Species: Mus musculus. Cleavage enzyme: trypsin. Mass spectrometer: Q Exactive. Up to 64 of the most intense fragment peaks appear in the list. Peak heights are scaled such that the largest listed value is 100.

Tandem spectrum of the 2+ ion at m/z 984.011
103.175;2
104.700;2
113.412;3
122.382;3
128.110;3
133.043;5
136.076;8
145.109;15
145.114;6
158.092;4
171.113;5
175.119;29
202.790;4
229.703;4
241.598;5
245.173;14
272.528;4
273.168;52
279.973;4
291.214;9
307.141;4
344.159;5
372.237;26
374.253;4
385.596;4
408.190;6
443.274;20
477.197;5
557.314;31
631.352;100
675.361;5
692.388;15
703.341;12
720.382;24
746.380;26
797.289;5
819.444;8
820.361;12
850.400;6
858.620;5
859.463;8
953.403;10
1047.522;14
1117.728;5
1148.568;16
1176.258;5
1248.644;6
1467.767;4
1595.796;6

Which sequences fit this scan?
(+144.10)-QVANYVTGMIN(+0.98)GNTAIR
Estimated probability: 99%
Other possibilities: n/a

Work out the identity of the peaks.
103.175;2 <?>
104.700;2 <?>
113.412;3 <?>
122.382;3 <?>
128.110;3 <?>
133.043;5 <?>
136.076;8 <Imm-Y>
145.109;15 <intact tag>
145.114;6 <?>
158.092;4 <y1-NH3>
171.113;5 <VA internal>
175.119;29 <y1>
202.790;4 <?>
229.703;4 <?>
241.598;5 <?>
245.173;14 <a1>
272.528;4 <?>
273.168;52 <b1>
279.973;4 <?>
291.214;9 <?>
307.141;4 <?>
344.159;5 <GNTA internal>
372.237;26 <b2>
374.253;4 <?>
385.596;4 <?>
408.190;6 <?>
443.274;20 <b3>
477.197;5 <?>
557.314;31 <b4>
631.352;100 <y6>
675.361;5 <?>
692.388;15 <a5>
703.341;12 <?>
720.382;24 <b5>
746.380;26 <y7>
797.289;5 <?>
819.444;8 <b6>
820.361;12 <?>
850.400;6 <?>
858.620;5 <?>
859.463;8 <y8>
953.403;10 <?>
1047.522;14 <y10>
1117.728;5 <?>
1148.568;16 <y11>
1176.258;5 <?>
1248.644;6 <?>
1467.767;4 <?>
1595.796;6 <y15>

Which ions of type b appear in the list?
b1, b2, b3, b4, b5 and b6.

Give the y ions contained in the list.
y1, y6, y7, y8, y10, y11 and y15.

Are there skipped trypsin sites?
None present.

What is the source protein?
Bcl-2-like protein 15 (Bcl2l15, Q08ED0), residues 137 to 153.